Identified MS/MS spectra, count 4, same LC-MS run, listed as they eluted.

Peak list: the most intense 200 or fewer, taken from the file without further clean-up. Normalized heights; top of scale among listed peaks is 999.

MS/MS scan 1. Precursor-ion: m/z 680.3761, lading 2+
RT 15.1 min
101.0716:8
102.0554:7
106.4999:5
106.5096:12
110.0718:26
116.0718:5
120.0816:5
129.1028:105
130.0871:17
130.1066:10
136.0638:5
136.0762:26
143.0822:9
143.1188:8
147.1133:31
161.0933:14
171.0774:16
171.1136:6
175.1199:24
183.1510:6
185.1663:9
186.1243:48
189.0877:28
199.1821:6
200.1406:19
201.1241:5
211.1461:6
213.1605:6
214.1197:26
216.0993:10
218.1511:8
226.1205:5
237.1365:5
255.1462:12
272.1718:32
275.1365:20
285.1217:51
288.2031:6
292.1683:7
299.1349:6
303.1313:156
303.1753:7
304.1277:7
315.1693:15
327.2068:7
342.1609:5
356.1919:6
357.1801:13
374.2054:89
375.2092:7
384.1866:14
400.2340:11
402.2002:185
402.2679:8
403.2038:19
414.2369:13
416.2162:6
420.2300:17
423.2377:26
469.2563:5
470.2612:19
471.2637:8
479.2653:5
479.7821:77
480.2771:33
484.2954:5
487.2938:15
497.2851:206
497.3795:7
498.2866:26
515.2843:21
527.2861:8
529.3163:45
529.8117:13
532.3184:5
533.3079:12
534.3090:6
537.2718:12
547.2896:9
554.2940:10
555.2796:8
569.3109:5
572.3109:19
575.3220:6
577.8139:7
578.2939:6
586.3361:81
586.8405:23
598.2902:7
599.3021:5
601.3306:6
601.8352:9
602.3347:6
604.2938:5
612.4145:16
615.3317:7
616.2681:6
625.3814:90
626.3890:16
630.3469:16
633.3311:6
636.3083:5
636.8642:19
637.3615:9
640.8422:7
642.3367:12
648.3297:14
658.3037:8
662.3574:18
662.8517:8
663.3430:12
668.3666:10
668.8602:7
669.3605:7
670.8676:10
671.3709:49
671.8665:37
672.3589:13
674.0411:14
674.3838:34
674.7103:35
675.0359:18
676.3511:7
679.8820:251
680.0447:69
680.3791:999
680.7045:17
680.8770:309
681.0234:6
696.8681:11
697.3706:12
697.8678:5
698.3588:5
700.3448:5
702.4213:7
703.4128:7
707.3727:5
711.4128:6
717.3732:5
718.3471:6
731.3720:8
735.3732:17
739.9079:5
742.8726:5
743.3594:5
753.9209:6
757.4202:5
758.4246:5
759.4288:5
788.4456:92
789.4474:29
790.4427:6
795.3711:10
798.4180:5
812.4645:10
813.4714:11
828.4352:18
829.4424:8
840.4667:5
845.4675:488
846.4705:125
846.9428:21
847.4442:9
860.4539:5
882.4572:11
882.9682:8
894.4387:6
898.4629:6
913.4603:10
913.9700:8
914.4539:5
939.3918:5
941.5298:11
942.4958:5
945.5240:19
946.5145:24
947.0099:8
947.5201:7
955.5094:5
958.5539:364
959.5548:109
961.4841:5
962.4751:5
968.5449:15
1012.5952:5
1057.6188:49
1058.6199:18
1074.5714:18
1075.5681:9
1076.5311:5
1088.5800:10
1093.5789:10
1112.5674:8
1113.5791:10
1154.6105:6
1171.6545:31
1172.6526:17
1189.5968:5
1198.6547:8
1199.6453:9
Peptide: STNVLGYKPQPR
How sure: very strong
Share of listed intensity explained: 72%; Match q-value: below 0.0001
Identified fragments: precursor(2+) 680.3791 | y7 845.4675 | y8 958.5539 | precursor(2+) isotope 680.8770 | y4 497.2851 | b4 402.2002 | b3 303.1313 | y7 isotope 846.4705 | y8 isotope 959.5548 | y6 788.4456 | y5 625.3814 | a4 374.2054 | y10(2+) 586.3361 | y8(2+) 479.7821 | b3-H2O 285.1217 | precursor-H2O(2+) 671.3709 | y9 1057.6188 | int NV-CO 186.1243 | y9(2+) 529.3163 | precursor-H2O(2+) isotope 671.8665 | y2 272.1718 | y10 1171.6545 | y6 isotope 789.4474 | b2 189.0877 | int NV 214.1197 | y7(2+) 423.2377 | y4 isotope 498.2866 | imm Y 136.0762 | y1 175.1199 | y10(2+) isotope 586.8405 | b5 515.2843 | a3 275.1365 | y11(2+) 636.8642 | b6 572.3109 | b4 isotope 403.2038 | y9 isotope 1058.6199 | y7-NH3 828.4352 | b7 735.3732 | y10 isotope 1172.6526 | b2-H2O 171.0774 | y5 isotope 626.3890 | int TNV 315.1693 | a5 487.2938 | a2 161.0933 | b4-H2O 384.1866 | y2-NH3 255.1462 | y8-NH3 941.5298 | y3 400.2340 | int TN 216.0993 | b10 1088.5800 | b6-H2O 554.2940 | y11(2+) isotope 637.3615 | int VL-CO 185.1663 | y7-NH3 isotope 829.4424 | b6-NH3 555.2796 | imm Q 101.0716 | int LG-CO 143.1188 | int NVL 327.2068 | a4 isotope 375.2092 | int YK 292.1683 | int VL 213.1605 | int LG 171.1136 | b7-NH3 718.3471 | a7 707.3727 | int PQ 226.1205

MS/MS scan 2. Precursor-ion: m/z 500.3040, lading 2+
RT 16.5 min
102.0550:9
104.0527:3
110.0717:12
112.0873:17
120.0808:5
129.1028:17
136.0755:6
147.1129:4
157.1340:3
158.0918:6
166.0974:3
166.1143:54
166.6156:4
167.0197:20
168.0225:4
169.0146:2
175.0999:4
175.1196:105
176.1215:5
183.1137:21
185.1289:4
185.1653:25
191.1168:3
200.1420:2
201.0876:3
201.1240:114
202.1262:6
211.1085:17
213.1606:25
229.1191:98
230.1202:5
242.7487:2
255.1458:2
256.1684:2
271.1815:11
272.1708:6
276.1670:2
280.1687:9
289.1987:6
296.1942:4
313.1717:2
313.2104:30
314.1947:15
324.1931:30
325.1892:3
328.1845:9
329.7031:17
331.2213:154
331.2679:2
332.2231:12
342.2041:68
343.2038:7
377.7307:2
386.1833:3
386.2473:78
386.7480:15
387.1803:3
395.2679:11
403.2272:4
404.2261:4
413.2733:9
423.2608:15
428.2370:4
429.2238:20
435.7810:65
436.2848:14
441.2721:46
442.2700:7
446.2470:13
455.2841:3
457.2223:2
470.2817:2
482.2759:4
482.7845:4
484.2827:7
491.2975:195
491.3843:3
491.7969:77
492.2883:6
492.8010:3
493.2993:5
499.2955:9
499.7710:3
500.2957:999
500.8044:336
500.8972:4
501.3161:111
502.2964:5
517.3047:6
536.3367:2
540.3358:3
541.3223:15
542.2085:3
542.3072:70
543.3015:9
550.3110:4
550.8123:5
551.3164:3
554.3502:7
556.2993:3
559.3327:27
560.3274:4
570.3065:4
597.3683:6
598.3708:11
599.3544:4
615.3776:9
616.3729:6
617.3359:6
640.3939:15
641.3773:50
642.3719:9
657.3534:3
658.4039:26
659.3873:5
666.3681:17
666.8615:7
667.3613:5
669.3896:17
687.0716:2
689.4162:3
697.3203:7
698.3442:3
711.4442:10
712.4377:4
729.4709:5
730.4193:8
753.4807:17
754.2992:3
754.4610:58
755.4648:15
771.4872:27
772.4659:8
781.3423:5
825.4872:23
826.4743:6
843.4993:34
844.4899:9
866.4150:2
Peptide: EVLVLDRR
How sure: very strong
Share of listed intensity explained: 45%; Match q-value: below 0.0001
Identified fragments: precursor-H2O(2+) 491.2975 | y2 331.2213 | a2 201.1240 | y1 175.1196 | b2 229.1191 | y6(2+) 386.2473 | precursor-H2O(2+) isotope 491.7969 | y4-NH3 542.3072 | b3 342.2041 | y7(2+) 435.7810 | y6-NH3 754.4610 | y5-NH3 641.3773 | b4 441.2721 | y2-H2O 313.2104 | b3-H2O 324.1931 | y6 771.4872 | y4 559.3327 | y5 658.4039 | int VL-CO 185.1653 | int VL 213.1606 | b7 825.4872 | y3-NH3 429.2238 | b2-H2O 211.1085 | y5(2+) 329.7031 | y6-H2O 753.4807 | b6 669.3896 | imm R-NH3 112.0873 | y2-NH3 314.1947 | y6(2+) isotope 386.7480 | b4-H2O 423.2608 | y5-H2O 640.3939 | y6-NH3 isotope 755.4648 | y4-H2O 541.3223 | y7(2+) isotope 436.2848 | y3 446.2470 | y2 isotope 332.2231 | y4(2+) 280.1687 | a1 102.0550 | b3 isotope 343.2038 | a2 isotope 202.1262 | y1-NH3 158.0918 | y1 isotope 176.1215 | b2 isotope 230.1202 | y3-H2O 428.2370 | y6-NH3(2+) 377.7307

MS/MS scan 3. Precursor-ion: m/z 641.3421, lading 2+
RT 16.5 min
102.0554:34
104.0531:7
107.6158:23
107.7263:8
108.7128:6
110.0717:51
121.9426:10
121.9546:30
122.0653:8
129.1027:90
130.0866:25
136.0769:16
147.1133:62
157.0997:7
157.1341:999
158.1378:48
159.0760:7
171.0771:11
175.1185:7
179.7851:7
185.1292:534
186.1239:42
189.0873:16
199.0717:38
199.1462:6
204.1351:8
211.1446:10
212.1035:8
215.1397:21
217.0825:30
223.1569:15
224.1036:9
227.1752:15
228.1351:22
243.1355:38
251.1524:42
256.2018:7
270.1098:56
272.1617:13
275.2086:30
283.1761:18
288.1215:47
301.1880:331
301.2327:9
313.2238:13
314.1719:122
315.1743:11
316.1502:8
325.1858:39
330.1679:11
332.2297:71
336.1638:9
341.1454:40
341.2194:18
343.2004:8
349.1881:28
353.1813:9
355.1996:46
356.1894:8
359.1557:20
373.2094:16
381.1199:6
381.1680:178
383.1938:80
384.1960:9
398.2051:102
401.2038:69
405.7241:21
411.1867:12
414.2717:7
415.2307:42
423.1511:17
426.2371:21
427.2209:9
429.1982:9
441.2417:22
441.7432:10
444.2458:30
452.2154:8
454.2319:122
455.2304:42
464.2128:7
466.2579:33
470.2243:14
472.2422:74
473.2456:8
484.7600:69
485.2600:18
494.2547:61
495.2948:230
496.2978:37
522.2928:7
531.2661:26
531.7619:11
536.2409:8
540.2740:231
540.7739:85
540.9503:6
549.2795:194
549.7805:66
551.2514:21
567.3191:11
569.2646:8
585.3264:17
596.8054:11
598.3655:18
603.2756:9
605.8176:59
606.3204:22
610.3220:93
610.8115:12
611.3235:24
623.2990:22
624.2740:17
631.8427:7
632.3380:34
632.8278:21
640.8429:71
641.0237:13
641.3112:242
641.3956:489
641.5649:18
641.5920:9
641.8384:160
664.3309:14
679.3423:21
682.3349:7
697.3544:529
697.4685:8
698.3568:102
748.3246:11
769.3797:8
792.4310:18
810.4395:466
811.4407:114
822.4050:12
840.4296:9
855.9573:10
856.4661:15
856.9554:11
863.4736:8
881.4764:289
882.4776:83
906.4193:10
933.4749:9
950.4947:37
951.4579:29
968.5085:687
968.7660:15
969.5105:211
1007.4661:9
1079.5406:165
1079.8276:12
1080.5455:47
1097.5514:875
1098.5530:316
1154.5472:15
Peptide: AIESAISDYGKK
How sure: very strong
Share of listed intensity explained: 74%; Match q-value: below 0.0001
Identified fragments: a2 157.1341 | y10 1097.5514 | y9 968.5085 | b2 185.1292 | y6 697.3544 | y7 810.4395 | y10 isotope 1098.5530 | y8 881.4764 | y10-H2O(2+) 540.2740 | y4 495.2948 | y9 isotope 969.5105 | y10(2+) 549.2795 | y10-H2O 1079.5406 | b3 314.1719 | b5-H2O 454.2319 | y7 isotope 811.4407 | y6 isotope 698.3568 | y5 610.3220 | y1-H2O 129.1027 | y10-H2O(2+) isotope 540.7739 | y8 isotope 882.4776 | b4-H2O 383.1938 | b5 472.2422 | y3 332.2297 | y9(2+) 484.7600 | b4 401.2038 | y10(2+) isotope 549.7805 | y1 147.1133 | y11(2+) 605.8176 | int ESA-H2O 270.1098 | a2 isotope 158.1378 | int ESA 288.1215 | y10-H2O isotope 1080.5455 | int GK 186.1239 | int ES-H2O 199.0717 | int IE 243.1355 | y9-H2O 950.4947 | y4 isotope 496.2978 | imm E 102.0554 | precursor-H2O(2+) 632.3380 | a5 444.2458 | y2 275.2086 | int ES 217.0825 | int YGK 349.1881 | y1-NH3 130.0866 | y5 isotope 611.3235 | y11(2+) isotope 606.3204 | y8(2+) 441.2417 | precursor-NH3(2+) 632.8278 | y6-H2O 679.3423 | y7(2+) 405.7241 | int IE-CO 215.1397 | y9(2+) isotope 485.2600 | y7-H2O 792.4310 | b6 585.3264 | int SDYG 423.1511 | int ES-CO 189.0873 | imm Y 136.0769 | a4 373.2094 | int SAI 272.1617 | int IES 330.1679 | b3 isotope 315.1743 | b6-H2O 567.3191 | y8(2+) isotope 441.7432 | b10 1007.4661 | b4-H2O isotope 384.1960 | int ISD 316.1502 | y8-H2O 863.4736 | b8-H2O 769.3797 | b5 isotope 473.2456 | int DYGK 464.2128 | int SA 159.0760

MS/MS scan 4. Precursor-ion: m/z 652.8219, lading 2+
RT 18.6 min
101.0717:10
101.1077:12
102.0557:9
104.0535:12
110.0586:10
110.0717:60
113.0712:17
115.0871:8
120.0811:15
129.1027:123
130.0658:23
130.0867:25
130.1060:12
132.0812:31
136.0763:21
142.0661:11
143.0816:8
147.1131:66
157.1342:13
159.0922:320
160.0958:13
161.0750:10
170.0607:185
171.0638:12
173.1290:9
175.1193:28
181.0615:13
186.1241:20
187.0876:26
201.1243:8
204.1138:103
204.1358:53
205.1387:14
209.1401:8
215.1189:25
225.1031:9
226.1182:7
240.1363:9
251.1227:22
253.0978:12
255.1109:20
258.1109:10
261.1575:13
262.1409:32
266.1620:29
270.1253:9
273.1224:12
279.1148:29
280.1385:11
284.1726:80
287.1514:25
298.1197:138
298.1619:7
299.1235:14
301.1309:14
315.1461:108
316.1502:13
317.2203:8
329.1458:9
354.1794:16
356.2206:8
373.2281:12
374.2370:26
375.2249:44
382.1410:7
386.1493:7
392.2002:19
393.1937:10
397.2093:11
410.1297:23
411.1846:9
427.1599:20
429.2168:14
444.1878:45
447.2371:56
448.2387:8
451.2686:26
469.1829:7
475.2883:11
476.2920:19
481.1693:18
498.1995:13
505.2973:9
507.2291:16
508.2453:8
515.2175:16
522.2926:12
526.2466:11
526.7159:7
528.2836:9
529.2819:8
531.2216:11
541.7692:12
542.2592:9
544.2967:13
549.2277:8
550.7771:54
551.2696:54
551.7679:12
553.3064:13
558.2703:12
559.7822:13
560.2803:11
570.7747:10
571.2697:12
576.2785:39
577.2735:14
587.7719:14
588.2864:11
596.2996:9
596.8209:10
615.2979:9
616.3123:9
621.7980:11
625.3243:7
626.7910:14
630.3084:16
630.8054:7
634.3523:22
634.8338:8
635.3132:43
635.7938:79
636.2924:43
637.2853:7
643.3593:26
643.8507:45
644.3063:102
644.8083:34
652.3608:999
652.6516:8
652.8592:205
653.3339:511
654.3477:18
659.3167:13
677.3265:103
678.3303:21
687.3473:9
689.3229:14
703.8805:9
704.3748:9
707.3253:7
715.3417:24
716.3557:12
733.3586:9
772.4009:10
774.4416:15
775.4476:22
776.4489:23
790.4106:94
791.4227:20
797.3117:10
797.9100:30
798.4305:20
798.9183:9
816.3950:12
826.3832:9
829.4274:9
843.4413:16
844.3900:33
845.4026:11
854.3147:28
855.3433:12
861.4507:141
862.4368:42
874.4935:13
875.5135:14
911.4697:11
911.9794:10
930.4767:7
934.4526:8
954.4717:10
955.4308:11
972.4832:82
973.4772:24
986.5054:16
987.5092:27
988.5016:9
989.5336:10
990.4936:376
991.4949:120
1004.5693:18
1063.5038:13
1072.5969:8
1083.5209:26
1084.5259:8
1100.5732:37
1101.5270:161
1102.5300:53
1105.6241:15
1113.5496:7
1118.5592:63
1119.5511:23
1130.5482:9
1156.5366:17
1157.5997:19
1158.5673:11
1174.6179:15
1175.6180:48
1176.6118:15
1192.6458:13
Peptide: WQEALTEYHK
How sure: very strong
Share of listed intensity explained: 40%; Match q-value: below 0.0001
Identified fragments: y8 990.4936 | imm W 159.0922 | y9-NH3 1101.5270 | y7 861.4507 | b2-NH3 298.1197 | y1-H2O 129.1027 | y8 isotope 991.4949 | b2 315.1461 | y5 677.3265 | precursor-NH3(2+) 644.3063 | y6 790.4106 | y8-H2O 972.4832 | y2 284.1726 | y1 147.1131 | y9 1118.5592 | imm H 110.0717 | y3 447.2371 | y9-NH3(2+) 551.2696 | y9-H2O(2+) 550.7771 | y9-NH3 isotope 1102.5300 | b3 444.1878 | y4 576.2785 | precursor-NH3(2+) isotope 644.8083 | y2-H2O 266.1620 | y1-NH3 130.0867 | a2 287.1514 | imm Y 136.0763 | y5 isotope 678.3303 | b3-NH3 427.1599 | y7-H2O 843.4413 | b2-NH3 isotope 299.1235 | int YH 301.1309 | imm W isotope 160.0958 | y5-H2O 659.3167 | b4-NH3 498.1995 | y9(2+) 559.7822 | b2 isotope 316.1502 | y1-H2O isotope 130.1060 | imm K 101.1077 | y9-NH3(2+) isotope 551.7679 | y4-H2O 558.2703 | y9(2+) isotope 560.2803 | int TEYH 531.2216 | imm Q 101.0717 | y6-H2O 772.4009 | int QE 258.1109 | imm E 102.0557 | int QEA 329.1458 | y3 isotope 448.2387

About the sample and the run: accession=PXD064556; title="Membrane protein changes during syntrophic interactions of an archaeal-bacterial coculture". The study covers Nitratidesulfovibrio vulgaris str. Hildenborough and Methanococcus maripaludis S2. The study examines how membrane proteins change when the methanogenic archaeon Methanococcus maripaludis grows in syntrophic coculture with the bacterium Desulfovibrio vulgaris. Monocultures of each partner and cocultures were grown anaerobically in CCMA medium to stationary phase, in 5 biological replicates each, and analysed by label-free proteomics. Protease: trypsin. For these measurements the instrument was Orbitrap Exploris 480 and fragmentation was done by HCD.